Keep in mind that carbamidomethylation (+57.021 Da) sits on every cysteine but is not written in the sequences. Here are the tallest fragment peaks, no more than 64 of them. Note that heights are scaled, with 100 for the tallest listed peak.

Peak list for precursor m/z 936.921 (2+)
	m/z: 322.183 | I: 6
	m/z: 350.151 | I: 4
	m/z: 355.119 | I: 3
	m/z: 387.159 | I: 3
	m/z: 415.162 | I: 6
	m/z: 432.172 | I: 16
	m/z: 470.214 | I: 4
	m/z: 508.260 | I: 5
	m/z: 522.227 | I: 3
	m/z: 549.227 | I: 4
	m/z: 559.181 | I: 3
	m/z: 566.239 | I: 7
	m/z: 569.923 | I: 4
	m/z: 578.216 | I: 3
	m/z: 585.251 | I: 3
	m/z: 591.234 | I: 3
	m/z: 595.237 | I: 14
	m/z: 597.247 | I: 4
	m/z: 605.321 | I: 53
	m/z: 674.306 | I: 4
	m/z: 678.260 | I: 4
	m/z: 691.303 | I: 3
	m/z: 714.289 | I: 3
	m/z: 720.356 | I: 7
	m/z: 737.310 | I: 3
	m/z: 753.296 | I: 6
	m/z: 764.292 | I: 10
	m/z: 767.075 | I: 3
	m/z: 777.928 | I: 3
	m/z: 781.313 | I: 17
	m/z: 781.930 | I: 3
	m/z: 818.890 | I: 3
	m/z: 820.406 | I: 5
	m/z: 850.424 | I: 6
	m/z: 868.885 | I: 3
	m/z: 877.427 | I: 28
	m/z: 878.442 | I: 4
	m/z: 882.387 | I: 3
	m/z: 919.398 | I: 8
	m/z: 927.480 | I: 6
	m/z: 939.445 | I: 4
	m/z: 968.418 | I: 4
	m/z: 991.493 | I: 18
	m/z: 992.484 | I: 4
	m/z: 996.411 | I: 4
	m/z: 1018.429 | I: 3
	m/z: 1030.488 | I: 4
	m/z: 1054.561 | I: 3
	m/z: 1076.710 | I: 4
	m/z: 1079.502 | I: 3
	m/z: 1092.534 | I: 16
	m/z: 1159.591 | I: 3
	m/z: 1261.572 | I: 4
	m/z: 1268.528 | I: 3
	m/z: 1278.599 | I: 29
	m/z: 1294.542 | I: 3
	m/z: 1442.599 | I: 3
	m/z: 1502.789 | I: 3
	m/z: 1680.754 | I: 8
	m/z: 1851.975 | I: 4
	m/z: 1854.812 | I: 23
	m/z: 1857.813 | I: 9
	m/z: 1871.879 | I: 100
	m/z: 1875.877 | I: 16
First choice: SSQEYWTNGTNPWFR
Estimated confidence: 0.99
PTMs: none; Calculated mass: 1871.8227 Da; Share of listed intensity explained: 44%; Taxon: Flavobacterium johnsoniae; Residues the ladder does not order: S1-E4, T10-N11, F14-R15
Peak identities:
322.18 → y2
350.15 → internal-YW
387.16 → internal-NGTN
432.17 → b4
508.26 → y3
578.22 → b5-NH3
595.24 → b5
605.32 → y4
764.29 → b6-NH3
781.31 → b6
820.41 → y6
877.43 → y7
991.49 → y8
996.41 → b8
1092.53 → y9
1261.57 → y10-NH3
1268.53 → b11
1278.60 → y10
1680.75 → y13-H2O

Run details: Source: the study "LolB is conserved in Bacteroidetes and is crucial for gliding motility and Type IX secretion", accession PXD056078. The sample derives from Flavobacterium johnsoniae. The digest was prepared with trypsin. Tandem mass spectra were obtained on timsTOF Pro.